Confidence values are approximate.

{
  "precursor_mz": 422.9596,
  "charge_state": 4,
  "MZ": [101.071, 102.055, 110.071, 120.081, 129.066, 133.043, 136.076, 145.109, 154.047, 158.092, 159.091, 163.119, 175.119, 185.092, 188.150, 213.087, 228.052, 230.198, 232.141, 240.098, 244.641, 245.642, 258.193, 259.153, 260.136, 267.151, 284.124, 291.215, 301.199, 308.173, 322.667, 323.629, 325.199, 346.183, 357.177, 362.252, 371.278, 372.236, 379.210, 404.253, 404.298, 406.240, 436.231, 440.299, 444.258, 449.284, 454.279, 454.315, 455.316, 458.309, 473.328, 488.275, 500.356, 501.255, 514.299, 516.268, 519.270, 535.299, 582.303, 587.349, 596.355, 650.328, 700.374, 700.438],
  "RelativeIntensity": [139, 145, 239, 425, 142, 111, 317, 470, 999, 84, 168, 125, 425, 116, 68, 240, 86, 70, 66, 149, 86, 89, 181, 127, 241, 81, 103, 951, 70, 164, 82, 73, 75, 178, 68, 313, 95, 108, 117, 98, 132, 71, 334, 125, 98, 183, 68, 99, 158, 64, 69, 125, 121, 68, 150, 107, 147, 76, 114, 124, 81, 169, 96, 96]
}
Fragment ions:
mz,ion
291.215,y1+
362.252,y2+
449.284,y3+
596.355,y4+
308.173,b1+
436.231,b2+
535.299,b3+
650.328,b4+
284.124,PDA internal
101.071,Q immonium
120.081,F immonium
133.043,C(cam) immonium
136.076,Y immonium
145.109,cleaved tag
Plausible peptides:
#1 (+144.10)-YQVDPDAC(+57.02)FSAK(+144.10) (confidence 0.99)
Mods: an iTRAQ 4-plex tag on the N-terminus, carbamidomethylation on C8 and an iTRAQ 4-plex tag on K12 | Chemical formula: C69[13C]6H113N17[15N]2O23S | Calculated monoisotopic mass: 1687.8119 Da | Precursor mass error: -1.6 ppm | Bonds covered: 8 of 11 | Protein: Non-selective voltage-gated ion channel VDAC1 (Vdac1, Q60932) | Location: 238-249

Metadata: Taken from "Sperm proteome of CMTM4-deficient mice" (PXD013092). The material is from Mus musculus. The sample: material: sperm; itraq mix: Cmtm4 knockout and wild type. The digest was prepared with trypsin. Instrument of acquisition: Q Exactive.